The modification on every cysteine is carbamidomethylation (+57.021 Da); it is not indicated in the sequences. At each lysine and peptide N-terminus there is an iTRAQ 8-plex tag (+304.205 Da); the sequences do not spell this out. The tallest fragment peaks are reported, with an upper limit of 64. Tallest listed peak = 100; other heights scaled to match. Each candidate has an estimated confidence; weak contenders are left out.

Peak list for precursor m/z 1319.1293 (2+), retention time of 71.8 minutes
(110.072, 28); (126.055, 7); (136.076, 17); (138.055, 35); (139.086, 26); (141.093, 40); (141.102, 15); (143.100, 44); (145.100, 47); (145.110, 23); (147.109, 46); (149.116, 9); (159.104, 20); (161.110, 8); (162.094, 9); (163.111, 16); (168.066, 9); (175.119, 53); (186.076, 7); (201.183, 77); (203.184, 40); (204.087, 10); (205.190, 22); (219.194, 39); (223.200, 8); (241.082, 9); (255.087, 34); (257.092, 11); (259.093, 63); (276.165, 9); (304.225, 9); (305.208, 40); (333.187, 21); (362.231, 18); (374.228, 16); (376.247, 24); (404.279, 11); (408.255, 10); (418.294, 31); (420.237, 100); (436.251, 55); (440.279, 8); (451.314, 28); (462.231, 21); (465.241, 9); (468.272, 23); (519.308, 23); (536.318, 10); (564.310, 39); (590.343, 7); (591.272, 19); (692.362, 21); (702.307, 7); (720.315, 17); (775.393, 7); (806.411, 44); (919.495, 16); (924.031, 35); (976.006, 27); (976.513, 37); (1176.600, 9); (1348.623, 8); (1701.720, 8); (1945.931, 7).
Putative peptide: MQQNIQELEEQLEEEESAR
Match probability: 0.99
PTMs: only the fixed ones
Molecular formula: C101[13C]7H177N30[15N]O43S
Calculated monoisotopic mass: 2636.2542 Da
Precursor error: -3.9 ppm
Intensity explained: 23%
Cleavages seen: 11 of 18
Organism: Homo sapiens
Order taken from the database: Q6-E7, L8-E13, S17-A18
Matched peaks:
b1	436.251
y1	175.119
b4	806.411
b2	564.310
y4	462.231
b3	692.362
y3	333.187
y5	591.272
y6	720.315
b5	919.495
a2	536.318
a1	408.255
b7	1176.600
y14-NH3	1701.720
y6-H2O	702.307

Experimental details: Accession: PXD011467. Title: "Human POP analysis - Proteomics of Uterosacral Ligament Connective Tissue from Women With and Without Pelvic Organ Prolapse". Sampled organism(s): Homo sapiens. The study looks for proteins that differ in uterosacral ligament connective tissue between women with pelvic organ prolapse and control women. Tissue from four prolapse patients and four controls was labelled with iTRAQ, and the labelled samples were pooled and analysed together; candidates were checked by western blot. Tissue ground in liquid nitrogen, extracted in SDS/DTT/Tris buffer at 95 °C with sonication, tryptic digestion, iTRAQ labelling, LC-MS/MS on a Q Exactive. The sample: material: uterosacral ligament connective tissue. Digested with trypsin. The mass spectrometer was Q Exactive.